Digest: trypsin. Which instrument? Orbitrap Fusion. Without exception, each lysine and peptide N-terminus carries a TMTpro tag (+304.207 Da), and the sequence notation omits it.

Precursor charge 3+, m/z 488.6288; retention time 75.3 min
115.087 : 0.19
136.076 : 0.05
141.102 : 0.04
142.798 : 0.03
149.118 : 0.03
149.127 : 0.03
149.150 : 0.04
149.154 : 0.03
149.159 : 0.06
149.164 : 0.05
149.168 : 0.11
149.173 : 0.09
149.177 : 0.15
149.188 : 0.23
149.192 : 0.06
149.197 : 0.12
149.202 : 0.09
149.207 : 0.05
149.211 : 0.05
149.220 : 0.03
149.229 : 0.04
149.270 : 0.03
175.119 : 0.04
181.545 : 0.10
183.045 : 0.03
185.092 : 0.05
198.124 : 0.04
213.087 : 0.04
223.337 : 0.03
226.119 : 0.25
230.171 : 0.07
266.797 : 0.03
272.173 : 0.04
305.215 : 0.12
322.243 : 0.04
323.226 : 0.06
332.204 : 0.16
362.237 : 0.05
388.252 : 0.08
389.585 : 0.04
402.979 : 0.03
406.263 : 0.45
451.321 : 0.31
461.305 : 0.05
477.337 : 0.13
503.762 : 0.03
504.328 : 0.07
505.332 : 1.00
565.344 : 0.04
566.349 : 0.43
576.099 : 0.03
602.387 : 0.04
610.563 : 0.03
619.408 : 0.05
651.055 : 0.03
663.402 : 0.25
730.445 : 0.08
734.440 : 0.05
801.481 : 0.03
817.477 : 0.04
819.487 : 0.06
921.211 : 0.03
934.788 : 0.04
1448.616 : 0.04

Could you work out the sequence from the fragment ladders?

The precursor at m/z 488.6288, charge 3+, has a neutral mass of 1462.865 Da.

Take water plus a proton (19.018) as the start and read the y series from the C-terminus:
y1 451.321: +432.303 = K(+304.21)
y2 566.349: +115.028 = D
y3 663.402: +97.053 = P
y4 734.440: +71.038 = A
Delta mass, final y ion to intact peptide (MH+): 729.43 = a gap, left open

In the b series, reading runs from the N-terminus and begins at a proton (1.007):
b1 406.263: +405.256 = T with the terminal +304.21
b2 505.332: +99.069 = V
b3 602.387: +97.055 = P
b4 730.445: +128.058 = Q
b5 801.481: +71.036 = A
Interval from the last b ion to the full peptide (MH+ less H2O): 644.38 = a gap, left open

Answer: the peptide is TVPQAPDK, with calculated mass 1462.864 Da.

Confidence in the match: 0.99
Fragment assignments: 505.33 [b2]; 406.26 [b1]; 566.35 [y2]; 451.32 [y1]; 663.40 [y3]; 226.12 [internal PQ]; 332.20 [y3++]; 477.34 [a2]; 305.22 [tag ion]; 730.45 [b4]; 185.09 [internal PD-CO]; 734.44 [y4]; 198.12 [internal PQ-CO]; 213.09 [internal PD]; 602.39 [b3]; 801.48 [b5]